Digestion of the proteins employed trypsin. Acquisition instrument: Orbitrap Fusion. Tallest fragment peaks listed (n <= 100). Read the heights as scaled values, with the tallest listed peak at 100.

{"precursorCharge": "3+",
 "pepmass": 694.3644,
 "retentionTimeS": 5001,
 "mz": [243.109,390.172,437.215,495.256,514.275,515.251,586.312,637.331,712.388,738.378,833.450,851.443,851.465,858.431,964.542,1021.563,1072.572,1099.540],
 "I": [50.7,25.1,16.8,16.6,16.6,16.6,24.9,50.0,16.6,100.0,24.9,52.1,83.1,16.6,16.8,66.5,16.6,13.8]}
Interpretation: NQFLTLTNGAGILTSIFDR
Estimated confidence: 90%
PTMs: none | Explained intensity: 72% | Measured neutral mass: 2080.071 Da
Annotated peaks:
738.378: y6
851.465: y7
1021.563: y9
243.109: b2
637.331: y5
390.172: b3
833.450: y7-H2O
437.215: y3
964.542: y8
1099.540: b11-H2O